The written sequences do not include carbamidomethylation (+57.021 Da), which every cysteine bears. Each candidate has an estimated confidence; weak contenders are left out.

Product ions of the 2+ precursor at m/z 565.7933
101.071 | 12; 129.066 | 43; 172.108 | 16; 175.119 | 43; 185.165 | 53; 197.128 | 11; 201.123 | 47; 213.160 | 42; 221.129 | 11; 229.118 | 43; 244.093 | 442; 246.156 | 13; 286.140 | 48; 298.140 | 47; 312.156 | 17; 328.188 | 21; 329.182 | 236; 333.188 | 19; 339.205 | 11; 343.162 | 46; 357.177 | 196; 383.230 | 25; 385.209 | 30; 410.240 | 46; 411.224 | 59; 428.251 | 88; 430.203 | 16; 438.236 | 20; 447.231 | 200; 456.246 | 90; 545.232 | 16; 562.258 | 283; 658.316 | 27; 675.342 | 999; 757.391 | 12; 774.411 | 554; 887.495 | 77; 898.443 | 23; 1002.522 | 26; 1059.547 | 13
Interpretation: AGDLVIDNSAR
Conf.: almost certain
Other contenders: nothing close
Modifications: none | Calculated monoisotopic mass: 1129.5728 Da | Bonds covered: 10 of 10 | Taxon: Vibrio cholerae | Precursor neutral mass: 1129.572 Da | Residues whose order the peaks leave open: none
Identified fragments: a2 at 101.071 | b2 at 129.066 | y1 at 175.119 | int(LV-28) at 185.165 | int(DL-28) at 201.123 | int(LV) at 213.160 | int(DL) at 229.118 | b3 at 244.093 | y2 at 246.156 | int(GDL) at 286.140 | int(DLV) at 328.188 | a4 at 329.182 | y3 at 333.188 | int(IDN) at 343.162 | b4 at 357.177 | int(GDLV) at 385.209 | a5 at 428.251 | y4-17 at 430.203 | b5-18 at 438.236 | y4 at 447.231 | b5 at 456.246 | y5-17 at 545.232 | y5 at 562.258 | y6-17 at 658.316 | y6 at 675.342 | y7-17 at 757.391 | y7 at 774.411 | y8 at 887.495 | y9 at 1002.522 | y10 at 1059.547

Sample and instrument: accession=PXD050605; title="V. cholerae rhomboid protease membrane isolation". The sample was prepared from Vibrio cholerae O1 biovar El Tor str. N16961. Sample conditions: strain: N16961; material: membrane fraction; fraction: gel band 10. Proteins were subjected to digestion with trypsin. The mass spectrometer used for acquisition was Orbitrap Fusion Lumos.